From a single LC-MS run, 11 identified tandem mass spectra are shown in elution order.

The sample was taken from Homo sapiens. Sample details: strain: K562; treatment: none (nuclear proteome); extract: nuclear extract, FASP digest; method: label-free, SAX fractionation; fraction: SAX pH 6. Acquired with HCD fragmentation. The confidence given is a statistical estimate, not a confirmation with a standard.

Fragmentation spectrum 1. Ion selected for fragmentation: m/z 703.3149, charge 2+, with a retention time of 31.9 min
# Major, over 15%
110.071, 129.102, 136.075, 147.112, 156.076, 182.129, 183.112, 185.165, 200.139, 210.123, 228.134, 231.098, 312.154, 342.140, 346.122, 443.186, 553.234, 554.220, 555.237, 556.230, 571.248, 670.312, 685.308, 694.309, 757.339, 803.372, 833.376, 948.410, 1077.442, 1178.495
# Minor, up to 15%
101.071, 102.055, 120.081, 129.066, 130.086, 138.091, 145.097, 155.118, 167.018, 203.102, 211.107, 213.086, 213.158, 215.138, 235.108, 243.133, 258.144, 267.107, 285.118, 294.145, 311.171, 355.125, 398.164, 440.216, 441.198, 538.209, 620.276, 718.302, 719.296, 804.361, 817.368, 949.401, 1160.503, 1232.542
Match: QVTEDYVQTGEH, secure
Fragment ions: 156.076: y_1, 285.118: y_2, 342.140: y_3, 443.186: y_4, 571.248: y_5, 670.312: y_6, 833.376: y_7, 948.410: y_8, 1077.442: y_9, 1178.495: y_10, 228.134: b_2, 267.107: y_2-H2O, 553.234: y_5-H2O, 554.220: y_5-NH3, 210.123: b_2-H2O, 211.107: b_2-NH3, 311.171: b_3-H2O, 312.154: b_3-NH3, 440.216: b_4-H2O, 441.198: b_4-NH3, 555.237: b_5-H2O, 556.230: b_5-NH3, 718.302: b_6-H2O, 719.296: b_6-NH3, 817.368: b_7-H2O, 1232.542: b_11-H2O, 101.071: a_1, 200.139: a_2, 694.309: p-H2O++, 203.102: internal TE-CO, 213.086: internal TE-H2O, 231.098: internal TE, 346.122: internal TED, 102.055: E immonium, 110.071: H immonium, 136.075: Y immonium

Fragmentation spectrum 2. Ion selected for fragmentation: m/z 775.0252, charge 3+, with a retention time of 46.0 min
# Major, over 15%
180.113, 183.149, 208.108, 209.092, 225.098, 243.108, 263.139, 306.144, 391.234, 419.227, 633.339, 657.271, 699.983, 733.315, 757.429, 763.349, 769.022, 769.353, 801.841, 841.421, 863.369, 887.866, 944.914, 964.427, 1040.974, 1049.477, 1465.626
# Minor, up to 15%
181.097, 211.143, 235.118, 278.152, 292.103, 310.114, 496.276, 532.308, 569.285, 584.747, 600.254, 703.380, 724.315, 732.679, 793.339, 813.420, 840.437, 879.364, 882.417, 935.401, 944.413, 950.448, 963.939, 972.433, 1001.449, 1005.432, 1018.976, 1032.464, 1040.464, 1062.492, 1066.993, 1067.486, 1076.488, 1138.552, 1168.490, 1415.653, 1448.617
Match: QPPLLGDHPAEYGGPHGGYHSH, probable
Fragment ions: 243.108: y_2, 600.254: y_5, 657.271: y_6, 1005.432: y_10, 1168.490: y_11, 584.747: y_11++, 1465.626: y_14, 733.315: y_14++, 801.841: y_15++, 887.866: y_17++, 944.413: y_18++, 1049.477: y_20++, 699.983: y_20+++, 1040.974: b_20++, 225.098: y_2-H2O, 724.315: y_14-H2O++, 935.401: y_18-H2O++, 1040.464: y_20-H2O++, 208.108: b_2-H2O, 209.092: b_2-NH3, 306.144: b_3-NH3, 419.227: b_4-NH3, 532.308: b_5-NH3, 703.380: b_7-H2O, 840.437: b_8-H2O, 841.421: b_8-NH3, 1138.552: b_11-NH3, 569.285: b_11-H2O++, 1415.653: b_14-NH3, 882.417: b_18-NH3++, 963.939: b_19-NH3++, 1032.464: b_20-NH3++, 769.022: p-H2O+++, 769.353: p-NH3+++, 183.149: internal PL-CO, 211.143: internal PL, 235.118: internal HP, 310.114: internal GDH, 496.276: internal PLLGD, 633.339: internal PLLGDH, 944.914: y_18++ M+1

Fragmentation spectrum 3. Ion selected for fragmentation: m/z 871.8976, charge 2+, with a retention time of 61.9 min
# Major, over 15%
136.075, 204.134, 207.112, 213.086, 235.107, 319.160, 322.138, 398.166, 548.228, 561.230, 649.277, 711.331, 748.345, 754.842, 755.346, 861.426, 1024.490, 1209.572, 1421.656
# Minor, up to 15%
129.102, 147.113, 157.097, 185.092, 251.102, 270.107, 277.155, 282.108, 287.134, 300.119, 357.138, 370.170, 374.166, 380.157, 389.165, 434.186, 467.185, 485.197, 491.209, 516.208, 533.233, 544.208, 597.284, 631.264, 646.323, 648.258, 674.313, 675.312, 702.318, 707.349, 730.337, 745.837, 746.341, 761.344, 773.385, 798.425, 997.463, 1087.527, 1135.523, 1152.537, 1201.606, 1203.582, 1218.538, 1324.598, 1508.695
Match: AYSPDGQYIVTGGDDGK, secure
Fragment ions: 147.113: y_1, 204.134: y_2, 319.160: y_3, 434.186: y_4, 491.209: y_5, 548.228: y_6, 649.277: y_7, 748.345: y_8, 861.426: y_9, 1024.490: y_10, 1152.537: y_11, 1209.572: y_12, 1324.598: y_13, 1421.656: y_14, 711.331: y_14++, 1508.695: y_15, 754.842: y_15++, 235.107: b_2, 322.138: b_3, 129.102: y_1-H2O, 631.264: y_7-H2O, 730.337: y_8-H2O, 1135.523: y_11-NH3, 702.318: y_14-H2O++, 745.837: y_15-H2O++, 516.208: b_5-H2O, 207.112: a_2, 157.097: internal SP-CO, 185.092: internal SP, 213.086: internal PD, 251.102: internal YS, 270.107: internal PDG, 277.155: internal YI, 282.108: internal SPD-H2O, 300.119: internal SPD, 357.138: internal SPDG, 398.166: internal PDGQ, 561.230: internal PDGQY, 674.313: internal PDGQYI, 136.075: Y immonium, 746.341: y_15-H2O++ M+1, 755.346: y_15++ M+1

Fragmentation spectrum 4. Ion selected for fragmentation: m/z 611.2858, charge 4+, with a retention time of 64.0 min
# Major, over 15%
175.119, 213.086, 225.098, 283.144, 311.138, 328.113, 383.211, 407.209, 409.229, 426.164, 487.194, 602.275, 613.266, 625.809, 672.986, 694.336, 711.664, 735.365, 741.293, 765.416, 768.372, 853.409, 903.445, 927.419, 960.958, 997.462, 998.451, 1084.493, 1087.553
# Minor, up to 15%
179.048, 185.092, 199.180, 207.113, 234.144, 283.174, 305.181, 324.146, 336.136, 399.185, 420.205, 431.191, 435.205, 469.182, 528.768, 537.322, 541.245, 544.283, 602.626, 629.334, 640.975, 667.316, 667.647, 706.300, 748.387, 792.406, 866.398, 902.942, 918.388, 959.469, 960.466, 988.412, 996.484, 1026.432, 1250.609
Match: FYDPDVGNFHYGAGHPMKPHR, secure
Fragment ions: 175.119: y_1, 409.229: y_3, 537.322: y_4, 765.416: y_6, 383.211: y_6++, 1087.553: y_10, 544.283: y_10++, 1250.609: y_11, 625.809: y_11++, 694.336: y_12++, 853.409: y_15++, 902.942: y_16++, 960.466: y_17++, 672.986: y_18+++, 311.138: b_2, 426.164: b_3, 748.387: y_6-NH3, 283.144: a_2, 328.113: internal DPD, 903.445: y_16++ M+1

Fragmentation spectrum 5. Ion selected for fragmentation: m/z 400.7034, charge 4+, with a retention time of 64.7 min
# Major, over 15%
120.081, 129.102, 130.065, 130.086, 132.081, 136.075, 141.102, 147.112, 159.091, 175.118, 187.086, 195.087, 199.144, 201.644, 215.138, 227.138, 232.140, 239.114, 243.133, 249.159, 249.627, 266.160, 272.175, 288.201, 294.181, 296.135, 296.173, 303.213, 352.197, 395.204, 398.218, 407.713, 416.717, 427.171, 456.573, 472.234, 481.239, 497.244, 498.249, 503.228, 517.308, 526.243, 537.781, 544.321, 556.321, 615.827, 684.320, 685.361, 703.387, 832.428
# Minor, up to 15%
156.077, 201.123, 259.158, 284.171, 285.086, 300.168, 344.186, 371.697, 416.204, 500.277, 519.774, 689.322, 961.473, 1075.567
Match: MTHGVLEEWDVKR, secure
Fragment ions: 175.118: y_1, 303.213: y_2, 201.644: y_3++, 517.308: y_4, 259.158: y_4++, 703.387: y_5, 352.197: y_5++, 832.428: y_6, 416.717: y_6++, 961.473: y_7, 481.239: y_7++, 537.781: y_8++, 615.827: y_10++, 456.573: y_11+++, 427.171: b_4, 526.243: b_5, 500.277: y_4-NH3, 407.713: y_6-H2O++, 472.234: y_7-H2O++, 498.249: a_5, 296.135: internal THG, 395.204: internal THGV, 159.091: W immonium

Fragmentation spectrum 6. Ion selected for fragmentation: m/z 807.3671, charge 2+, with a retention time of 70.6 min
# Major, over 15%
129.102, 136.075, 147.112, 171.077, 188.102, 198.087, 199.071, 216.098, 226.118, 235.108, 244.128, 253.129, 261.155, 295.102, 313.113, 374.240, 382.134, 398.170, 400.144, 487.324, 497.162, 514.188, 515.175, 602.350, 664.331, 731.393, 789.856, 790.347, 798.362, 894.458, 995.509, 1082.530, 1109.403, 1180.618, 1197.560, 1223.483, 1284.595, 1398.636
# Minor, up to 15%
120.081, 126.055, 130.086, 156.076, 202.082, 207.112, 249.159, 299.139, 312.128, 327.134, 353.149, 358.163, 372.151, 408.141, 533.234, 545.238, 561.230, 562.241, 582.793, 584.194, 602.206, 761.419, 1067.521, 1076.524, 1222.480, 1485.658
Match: QSNSDSTYEDLINK, secure
Fragment ions: 147.112: y_1, 261.155: y_2, 374.240: y_3, 487.324: y_4, 602.350: y_5, 731.393: y_6, 894.458: y_7, 995.509: y_8, 1082.530: y_9, 1197.560: y_10, 1284.595: y_11, 1398.636: y_12, 1485.658: y_13, 216.098: b_2, 129.102: y_1-H2O, 130.086: y_1-NH3, 244.128: y_2-NH3, 198.087: b_2-H2O, 199.071: b_2-NH3, 312.128: b_3-H2O, 313.113: b_3-NH3, 400.144: b_4-NH3, 514.188: b_5-H2O, 515.175: b_5-NH3, 602.206: b_6-NH3, 1109.403: b_10-H2O, 1222.480: b_11-H2O, 1223.483: b_11-NH3, 188.102: a_2, 798.362: p-H2O++, 202.082: internal SN, 358.163: internal EDL, 408.141: internal YED, 136.075: Y immonium

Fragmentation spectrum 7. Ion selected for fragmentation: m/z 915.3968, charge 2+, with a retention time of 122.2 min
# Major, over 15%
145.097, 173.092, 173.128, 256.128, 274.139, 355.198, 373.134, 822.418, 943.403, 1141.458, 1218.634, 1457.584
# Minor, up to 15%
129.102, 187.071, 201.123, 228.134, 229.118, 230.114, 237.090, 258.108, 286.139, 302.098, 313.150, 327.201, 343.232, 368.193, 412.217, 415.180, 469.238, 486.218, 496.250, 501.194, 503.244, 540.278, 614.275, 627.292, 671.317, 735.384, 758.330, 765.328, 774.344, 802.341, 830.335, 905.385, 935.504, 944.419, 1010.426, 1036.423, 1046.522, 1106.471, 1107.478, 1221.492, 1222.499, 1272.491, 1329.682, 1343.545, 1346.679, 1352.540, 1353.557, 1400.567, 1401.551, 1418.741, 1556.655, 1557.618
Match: TATVGGAMMGSTHIYDMS, secure
Fragment ions: 237.090: y_2, 765.328: y_6, 1010.426: y_9, 1141.458: y_10, 1272.491: y_11, 1343.545: y_12, 1400.567: y_13, 1457.584: y_14, 1556.655: y_15, 173.092: b_2, 274.139: b_3, 256.128: b_3-H2O, 355.198: b_4-H2O, 412.217: b_5-H2O, 469.238: b_6-H2O, 540.278: b_7-H2O, 671.317: b_8-H2O, 145.097: a_2

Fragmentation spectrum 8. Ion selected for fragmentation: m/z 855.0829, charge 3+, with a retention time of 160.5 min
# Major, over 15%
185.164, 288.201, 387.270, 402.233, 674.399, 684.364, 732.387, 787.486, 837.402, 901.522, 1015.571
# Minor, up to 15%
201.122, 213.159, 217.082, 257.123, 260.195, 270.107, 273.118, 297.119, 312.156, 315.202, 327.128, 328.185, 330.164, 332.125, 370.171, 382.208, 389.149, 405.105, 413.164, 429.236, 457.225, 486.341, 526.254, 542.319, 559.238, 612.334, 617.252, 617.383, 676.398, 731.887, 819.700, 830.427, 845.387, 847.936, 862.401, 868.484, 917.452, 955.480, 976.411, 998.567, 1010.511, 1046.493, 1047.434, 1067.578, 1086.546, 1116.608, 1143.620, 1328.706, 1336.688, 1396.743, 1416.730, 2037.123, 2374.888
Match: VIDEC[+57.0215]VEMATSGQQNNIGMVVIR, secure
Fragment ions: 288.201: y_2, 387.270: y_3, 486.341: y_4, 617.383: y_5, 674.399: y_6, 787.486: y_7, 901.522: y_8, 1015.571: y_9, 1143.620: y_10, 1328.706: y_12, 213.159: b_2, 328.185: b_3, 457.225: b_4, 617.252: b_5, 845.387: b_7, 976.411: b_8, 1047.434: b_9, 185.164: a_2, 429.236: a_4, 257.123: internal QQ, 273.118: internal SGQ, 332.125: internal EMA, 389.149: internal EC[+57.0215]V, 405.105: internal DEC[+57.0215]

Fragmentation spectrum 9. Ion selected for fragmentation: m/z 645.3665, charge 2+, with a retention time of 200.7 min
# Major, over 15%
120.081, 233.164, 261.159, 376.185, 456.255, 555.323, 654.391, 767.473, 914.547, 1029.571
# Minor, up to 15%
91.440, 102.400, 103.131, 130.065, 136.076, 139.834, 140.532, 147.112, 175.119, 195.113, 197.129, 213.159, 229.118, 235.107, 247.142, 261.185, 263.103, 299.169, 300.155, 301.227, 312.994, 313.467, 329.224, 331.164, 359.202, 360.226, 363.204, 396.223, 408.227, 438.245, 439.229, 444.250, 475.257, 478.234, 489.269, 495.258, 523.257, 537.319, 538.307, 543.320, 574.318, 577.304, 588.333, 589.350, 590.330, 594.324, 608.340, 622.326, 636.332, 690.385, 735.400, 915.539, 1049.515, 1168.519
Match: FLDFLVVPPSR, secure
Fragment ions: 175.119: y_1, 359.202: y_3, 456.255: y_4, 555.323: y_5, 654.391: y_6, 767.473: y_7, 914.547: y_8, 1029.571: y_9, 261.159: b_2, 376.185: b_3, 523.257: b_4, 636.332: b_5, 735.400: b_6, 438.245: y_4-H2O, 439.229: y_4-NH3, 537.319: y_5-H2O, 233.164: a_2, 495.258: a_4, 608.340: a_5, 195.113: internal PP, 197.129: internal VP, 213.159: internal LV, 229.118: internal LD, 235.107: internal DF-CO, 263.103: internal DF, 360.226: internal FLV, 475.257: internal DFLV, 489.269: internal LDFL, 120.081: F immonium

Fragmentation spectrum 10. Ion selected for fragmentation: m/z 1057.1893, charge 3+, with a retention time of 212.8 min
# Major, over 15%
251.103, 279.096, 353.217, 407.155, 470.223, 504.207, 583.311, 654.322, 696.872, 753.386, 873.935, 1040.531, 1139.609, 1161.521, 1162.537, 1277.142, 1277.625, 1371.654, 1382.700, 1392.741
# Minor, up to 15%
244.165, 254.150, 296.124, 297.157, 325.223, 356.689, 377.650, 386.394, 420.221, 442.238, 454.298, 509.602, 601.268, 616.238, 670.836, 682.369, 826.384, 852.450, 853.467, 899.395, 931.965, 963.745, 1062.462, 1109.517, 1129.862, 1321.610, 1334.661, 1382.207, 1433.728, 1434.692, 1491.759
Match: DYQPLPGMSENPSVYVPGVVSTVVPDSAHK, probable
Fragment ions: 442.238: y_4, 654.322: y_6, 753.386: y_7, 852.450: y_8, 1040.531: y_10, 1139.609: y_11, 1392.741: y_14, 696.872: y_14++, 1277.142: y_25++, 1382.207: y_27++, 279.096: b_2, 407.155: b_3, 504.207: b_4, 251.103: a_2, 254.150: internal VPG, 353.217: internal VPGV, 616.238: internal PGMSEN, 1382.700: y_27++ M+1

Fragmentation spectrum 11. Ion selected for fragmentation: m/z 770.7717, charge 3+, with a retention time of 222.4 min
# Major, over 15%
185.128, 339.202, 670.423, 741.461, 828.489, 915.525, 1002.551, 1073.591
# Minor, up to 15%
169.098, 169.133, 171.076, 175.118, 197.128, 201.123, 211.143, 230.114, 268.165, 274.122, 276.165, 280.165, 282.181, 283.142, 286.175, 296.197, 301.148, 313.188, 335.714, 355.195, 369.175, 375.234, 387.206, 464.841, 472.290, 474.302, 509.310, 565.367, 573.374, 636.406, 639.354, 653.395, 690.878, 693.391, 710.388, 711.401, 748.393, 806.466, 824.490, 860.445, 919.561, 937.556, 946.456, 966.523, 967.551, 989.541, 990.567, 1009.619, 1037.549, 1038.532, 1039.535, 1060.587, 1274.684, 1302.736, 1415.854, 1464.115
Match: ALTSPLQLLATQASSSAPVVVTR, secure
Fragment ions: 175.118: y_1, 276.165: y_2, 375.234: y_3, 474.302: y_4, 573.374: y_5, 670.423: y_6, 335.714: y_6++, 741.461: y_7, 828.489: y_8, 915.525: y_9, 1002.551: y_10, 1073.591: y_11, 185.128: b_2, 286.175: b_3, 711.401: b_7, 824.490: b_8, 653.395: y_6-NH3, 268.165: b_3-H2O, 355.195: b_4-H2O, 693.391: b_7-H2O, 919.561: b_9-H2O, 169.098: internal AP, 169.133: internal PV-CO, 197.128: internal PV, 201.123: internal VT, 211.143: internal PL, 230.114: internal TQ, 283.142: internal ATQ-H2O, 296.197: internal PVV, 301.148: internal ATQ, 339.202: internal PLQ, 565.367: internal PLQLL, 636.406: internal PLQLLA